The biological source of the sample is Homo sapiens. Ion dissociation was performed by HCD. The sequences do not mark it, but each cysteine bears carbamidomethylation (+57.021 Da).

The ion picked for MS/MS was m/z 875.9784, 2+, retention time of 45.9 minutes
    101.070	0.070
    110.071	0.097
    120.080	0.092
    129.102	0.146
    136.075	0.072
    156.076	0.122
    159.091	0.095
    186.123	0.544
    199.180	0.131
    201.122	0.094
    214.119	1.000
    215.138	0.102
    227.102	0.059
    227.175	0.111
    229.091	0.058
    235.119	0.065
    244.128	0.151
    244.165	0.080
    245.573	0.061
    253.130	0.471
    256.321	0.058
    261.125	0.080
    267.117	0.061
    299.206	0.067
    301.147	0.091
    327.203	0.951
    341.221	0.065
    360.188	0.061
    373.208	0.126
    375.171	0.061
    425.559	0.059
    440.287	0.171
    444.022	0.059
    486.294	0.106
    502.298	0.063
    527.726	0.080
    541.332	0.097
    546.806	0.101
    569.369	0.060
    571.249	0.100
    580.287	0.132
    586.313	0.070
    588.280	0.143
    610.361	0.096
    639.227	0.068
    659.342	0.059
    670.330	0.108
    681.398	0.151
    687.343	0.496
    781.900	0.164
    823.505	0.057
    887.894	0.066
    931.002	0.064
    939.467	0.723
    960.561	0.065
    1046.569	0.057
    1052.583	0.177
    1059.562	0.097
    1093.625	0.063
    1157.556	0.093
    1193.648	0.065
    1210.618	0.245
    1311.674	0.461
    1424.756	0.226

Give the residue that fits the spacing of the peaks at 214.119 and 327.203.
The observed gap, 113.084, agrees with the residue mass of leucine or isoleucine (L/I), 113.084.

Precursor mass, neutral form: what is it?
By the relation M = (m/z − 1.00728) × 2, M is 1749.942 Da.

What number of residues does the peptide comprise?
16 residues.

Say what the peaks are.
y(1) = 156.076; y(2) = 253.130; y(5) = 580.287; y(8) = 939.467; y(11) = 1210.618; y(12) = 1311.674; y(13) = 1424.756; b(2) = 214.119; b(3) = 327.203; b(4) = 440.287; b(5) = 541.332; y(2)-H2O = 235.119; b(6)-H2O = 610.361; b(7)-H2O = 681.398; a(2) = 186.123; a(3) = 299.206; internal-LI-CO = 199.180; internal-IT = 215.138; internal-LI = 227.175; internal-NN = 229.091; internal-PY = 261.125; internal-ITSA = 373.208; internal-PYVNN = 588.280; internal-PYVNNV = 687.343; imm. H = 110.071; imm. Y = 136.075

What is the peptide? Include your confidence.
NVLITSALPYVNNVPH
Probability: 99%